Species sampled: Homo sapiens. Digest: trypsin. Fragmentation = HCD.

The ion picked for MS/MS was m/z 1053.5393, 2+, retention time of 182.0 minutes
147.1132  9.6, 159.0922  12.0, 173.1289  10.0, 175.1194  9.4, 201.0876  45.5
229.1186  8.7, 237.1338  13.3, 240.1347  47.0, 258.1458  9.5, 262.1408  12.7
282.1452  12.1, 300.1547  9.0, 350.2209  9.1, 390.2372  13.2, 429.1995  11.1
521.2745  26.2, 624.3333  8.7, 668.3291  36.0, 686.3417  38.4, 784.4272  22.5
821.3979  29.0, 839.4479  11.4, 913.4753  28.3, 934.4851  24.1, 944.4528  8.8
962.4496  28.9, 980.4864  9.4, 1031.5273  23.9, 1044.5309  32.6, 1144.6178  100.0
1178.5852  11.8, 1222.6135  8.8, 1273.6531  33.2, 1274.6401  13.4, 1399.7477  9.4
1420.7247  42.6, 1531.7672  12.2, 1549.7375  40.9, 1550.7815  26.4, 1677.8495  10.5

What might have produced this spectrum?
EAVEKEFEPLLNWMKDK, 0.99

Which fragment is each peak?
147.1132 -> y(1), 262.1408 -> y(2), 390.2372 -> y(3), 521.2745 -> y(4), 821.3979 -> y(6), 934.4851 -> y(7), 1144.6178 -> y(9), 1273.6531 -> y(10), 1420.7247 -> y(11), 1677.8495 -> y(13), 839.4479 -> y(13)++, 201.0876 -> b(2), 300.1547 -> b(3), 429.1995 -> b(4), 686.3417 -> b(6), 962.4496 -> b(8), 980.4864 -> b(16)++, 1531.7672 -> y(12)-H2O, 282.1452 -> b(3)-H2O, 668.3291 -> b(6)-H2O, 944.4528 -> b(8)-H2O, 1044.5309 -> p-H2O++, 229.1186 -> int. VE, 240.1347 -> int. EK-H2O, 258.1458 -> int. EK, 159.0922 -> imm(W)